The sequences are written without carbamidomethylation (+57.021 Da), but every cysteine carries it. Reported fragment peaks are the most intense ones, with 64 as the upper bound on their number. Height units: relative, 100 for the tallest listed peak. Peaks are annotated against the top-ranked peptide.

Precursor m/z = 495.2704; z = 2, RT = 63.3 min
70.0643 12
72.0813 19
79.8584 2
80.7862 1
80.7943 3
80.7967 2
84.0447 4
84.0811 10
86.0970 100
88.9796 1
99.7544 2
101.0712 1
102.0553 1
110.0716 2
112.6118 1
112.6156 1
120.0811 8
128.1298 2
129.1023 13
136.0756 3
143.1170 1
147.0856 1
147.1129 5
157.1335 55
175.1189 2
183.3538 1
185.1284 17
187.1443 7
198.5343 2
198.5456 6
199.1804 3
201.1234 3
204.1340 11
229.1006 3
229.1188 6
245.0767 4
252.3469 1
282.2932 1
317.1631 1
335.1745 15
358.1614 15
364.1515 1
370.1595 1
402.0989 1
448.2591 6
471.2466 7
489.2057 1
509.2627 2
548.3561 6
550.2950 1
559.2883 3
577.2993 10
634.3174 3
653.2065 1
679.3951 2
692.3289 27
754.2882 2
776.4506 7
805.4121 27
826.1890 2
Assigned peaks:
- 147.1129: y1 +K
- 204.1340: y2 +G
- 335.1745: y3 +M
- 448.2591: y4 +L
- 577.2993: y5 +E
- 692.3289: y6 +D
- 805.4121: y7 +L
- 185.1284: b2 +AL
- 129.1023: y1-H2O
- 317.1631: y3-H2O
- 559.2883: y5-H2O
- 157.1335: a2
- 201.1234: LD-CO internal
- 229.1188: LD internal
- 245.0767: DE internal
- 358.1614: LDE internal
- 471.2466: LLDE internal
- 84.0447: imm E-H2O
- 84.0811: imm K-NH3
- 86.0970: imm L/I
- 102.0553: imm E
Suggested sequence: ALLDELMGK
Assignment confidence: 0.99
Lower-ranked matches: none close
Molecular formula: C43H76N10O14S | Monoisotopic mass: 988.5263 Da | Precursor error: -0.1 ppm | Explained intensity: 74% | Bonds covered: 7 of 8 | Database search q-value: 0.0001 | Source protein: Luc7-like protein 3 (C4Q5Y3) | Location: 8-16 | Stretches of unproven order: A1-L2

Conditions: Source organism: Schistosoma mansoni. Recorded for this sample: material: esophageal fragment; time: adult, 45 days after mouse infection. The digesting enzyme was trypsin.